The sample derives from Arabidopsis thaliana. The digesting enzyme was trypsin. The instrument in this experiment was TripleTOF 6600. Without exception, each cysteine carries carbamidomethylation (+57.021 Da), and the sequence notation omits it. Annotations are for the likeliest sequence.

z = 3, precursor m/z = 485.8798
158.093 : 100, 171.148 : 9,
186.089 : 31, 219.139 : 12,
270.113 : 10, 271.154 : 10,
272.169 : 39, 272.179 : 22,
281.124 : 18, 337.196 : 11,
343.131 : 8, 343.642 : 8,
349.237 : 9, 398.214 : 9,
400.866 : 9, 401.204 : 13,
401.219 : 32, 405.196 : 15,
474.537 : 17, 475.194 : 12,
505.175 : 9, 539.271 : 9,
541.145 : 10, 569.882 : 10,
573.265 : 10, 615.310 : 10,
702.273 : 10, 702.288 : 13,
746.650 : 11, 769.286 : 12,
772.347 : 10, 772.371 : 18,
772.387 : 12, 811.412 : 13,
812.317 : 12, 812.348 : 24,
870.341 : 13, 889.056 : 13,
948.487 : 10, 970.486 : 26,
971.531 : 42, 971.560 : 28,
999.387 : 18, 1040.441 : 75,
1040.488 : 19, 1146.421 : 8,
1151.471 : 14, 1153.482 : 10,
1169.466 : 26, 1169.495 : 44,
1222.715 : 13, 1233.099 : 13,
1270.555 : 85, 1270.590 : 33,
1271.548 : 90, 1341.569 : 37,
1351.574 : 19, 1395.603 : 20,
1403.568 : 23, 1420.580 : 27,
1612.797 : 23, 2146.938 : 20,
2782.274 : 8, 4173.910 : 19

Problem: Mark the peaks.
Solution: 158.093 [a2], 1271.548 [y10 iso1], 1270.555 [y10], 1040.441 [y8], 1169.495 [y9], 272.169 [y2], 1341.569 [y11], 401.219 [y3], 186.089 [b2], 812.348 [y6], 1151.471 [y9-18], 270.113 [b3-17]

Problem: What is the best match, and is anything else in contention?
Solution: {"NATEDLNCHEPR": "firm"}

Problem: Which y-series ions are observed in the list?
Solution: y2, y3, y6, y8, y9, y10 and y11.

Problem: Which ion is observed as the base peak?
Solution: That peak, m/z 158.093, is a2: the first 2 residues (NA), charge 1+, minus CO.